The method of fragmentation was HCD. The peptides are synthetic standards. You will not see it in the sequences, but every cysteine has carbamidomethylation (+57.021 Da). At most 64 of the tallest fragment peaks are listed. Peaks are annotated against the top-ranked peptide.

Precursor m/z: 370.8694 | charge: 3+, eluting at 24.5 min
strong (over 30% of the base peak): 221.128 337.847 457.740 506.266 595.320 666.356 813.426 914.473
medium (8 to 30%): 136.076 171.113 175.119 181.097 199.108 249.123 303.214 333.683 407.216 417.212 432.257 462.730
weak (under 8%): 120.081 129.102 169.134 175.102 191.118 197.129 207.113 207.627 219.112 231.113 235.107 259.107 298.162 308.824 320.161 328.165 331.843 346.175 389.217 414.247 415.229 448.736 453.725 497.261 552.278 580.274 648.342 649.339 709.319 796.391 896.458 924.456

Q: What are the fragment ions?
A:
m/z 175.119: y1 +R
m/z 303.214: y2 +K
m/z 432.257: y3 +E
m/z 595.320: y4 +Y
m/z 298.162: y4^2
m/z 666.356: y5 +A
m/z 333.683: y5^2
m/z 813.426: y6 +F
m/z 407.216: y6^2
m/z 914.473: y7 +T
m/z 457.740: y7^2
m/z 506.266: y8^2 +P
m/z 337.847: y8^3
m/z 197.129: b2 +VP
m/z 414.247: y3-H2O
m/z 415.229: y3-NH3
m/z 207.627: y3-H2O^2
m/z 648.342: y5-H2O
m/z 796.391: y6-NH3
m/z 896.458: y7-H2O
m/z 448.736: y7-H2O^2
m/z 497.261: y8-H2O^2
m/z 169.134: a2
m/z 171.113: int. PT-CO
m/z 181.097: int. PT-H2O
m/z 191.118: int. FA-CO
m/z 199.108: int. PT
m/z 207.113: int. AY-CO
m/z 219.112: int. FA
m/z 221.128: int. TF-CO
m/z 231.113: int. TF-H2O
m/z 235.107: int. AY
m/z 249.123: int. TF
m/z 320.161: int. TFA
m/z 328.165: int. PTF-H2O
m/z 346.175: int. PTF
m/z 417.212: int. PTFA
m/z 580.274: int. PTFAY
m/z 709.319: int. PTFAYE
m/z 120.081: imm. F
m/z 136.076: imm. Y

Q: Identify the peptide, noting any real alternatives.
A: VPTFAYEKR
Conf.: confident, 99%